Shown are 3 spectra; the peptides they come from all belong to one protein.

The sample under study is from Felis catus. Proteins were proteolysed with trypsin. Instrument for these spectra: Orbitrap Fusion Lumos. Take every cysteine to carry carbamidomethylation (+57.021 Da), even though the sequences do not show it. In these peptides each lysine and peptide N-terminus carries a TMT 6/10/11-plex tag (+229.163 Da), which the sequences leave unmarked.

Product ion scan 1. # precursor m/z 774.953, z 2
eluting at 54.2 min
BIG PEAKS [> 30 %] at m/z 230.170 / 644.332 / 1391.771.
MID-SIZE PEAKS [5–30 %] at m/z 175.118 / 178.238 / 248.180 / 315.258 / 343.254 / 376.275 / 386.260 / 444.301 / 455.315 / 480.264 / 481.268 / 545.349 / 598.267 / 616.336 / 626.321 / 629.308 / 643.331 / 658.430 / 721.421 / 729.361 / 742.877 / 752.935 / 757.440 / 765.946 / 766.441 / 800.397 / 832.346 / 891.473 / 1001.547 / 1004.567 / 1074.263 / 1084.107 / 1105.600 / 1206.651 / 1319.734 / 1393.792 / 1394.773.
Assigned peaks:
230.17,cleaved tag
315.26,a1
343.25,b1
376.28,y1
444.30,b2
545.35,b3
658.43,b4
765.95,precursor-H2O++
766.44,precursor-NH3++
891.47,y6
1001.55,b7
1105.60,y8
1206.65,y9
Best candidate: ITTLDNNATK
Reliability: 0.99

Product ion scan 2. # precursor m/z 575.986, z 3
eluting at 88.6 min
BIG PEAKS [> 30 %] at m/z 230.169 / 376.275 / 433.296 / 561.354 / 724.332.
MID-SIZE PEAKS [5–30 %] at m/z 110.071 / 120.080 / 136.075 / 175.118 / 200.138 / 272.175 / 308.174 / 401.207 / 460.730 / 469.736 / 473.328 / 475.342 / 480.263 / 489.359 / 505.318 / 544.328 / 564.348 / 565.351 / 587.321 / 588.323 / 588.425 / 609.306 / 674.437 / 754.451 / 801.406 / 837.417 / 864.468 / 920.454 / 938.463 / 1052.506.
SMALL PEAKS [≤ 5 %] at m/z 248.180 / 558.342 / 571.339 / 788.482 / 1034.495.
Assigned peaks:
136.08,Y immonium
230.17,cleaved tag
376.28,y1
433.30,y2
480.26,b2
544.33,y3-NH3
561.35,y3
609.31,b3
674.44,y4
724.33,b4
788.48,y5
837.42,b5
920.45,b6-H2O
938.46,b6
1034.50,b7-H2O
1052.51,b7
Best candidate: SYEDLTNIQGK
Reliability: 0.99

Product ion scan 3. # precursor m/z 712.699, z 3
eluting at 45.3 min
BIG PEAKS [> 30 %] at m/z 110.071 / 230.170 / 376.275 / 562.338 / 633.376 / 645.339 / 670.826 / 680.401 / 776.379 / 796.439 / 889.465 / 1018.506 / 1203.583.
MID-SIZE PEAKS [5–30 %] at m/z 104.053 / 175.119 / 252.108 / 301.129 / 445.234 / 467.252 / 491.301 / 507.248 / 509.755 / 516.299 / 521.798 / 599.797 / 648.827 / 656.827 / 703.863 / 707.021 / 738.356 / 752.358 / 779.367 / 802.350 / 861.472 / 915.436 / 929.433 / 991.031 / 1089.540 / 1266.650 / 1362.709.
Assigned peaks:
104.05,M immonium
110.07,H immonium
230.17,cleaved tag
252.11,int(NH)
301.13,int(HY)
376.28,y1
467.25,y6++
491.30,y2
516.30,b3
562.34,y3
633.38,y4
645.34,b4
670.83,b10++
707.02,precursor-NH3+++
752.36,b11++
776.38,b5
779.37,b12-NH3++
796.44,y5
861.47,a6
889.47,b6
1018.51,b7
1089.54,b8
1203.58,b9
Best candidate: TGQEMIEANHYAADK
Reliability: 0.99

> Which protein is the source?
Spectrin alpha, erythrocytic 1 (SPTA1, A0ABI7X200).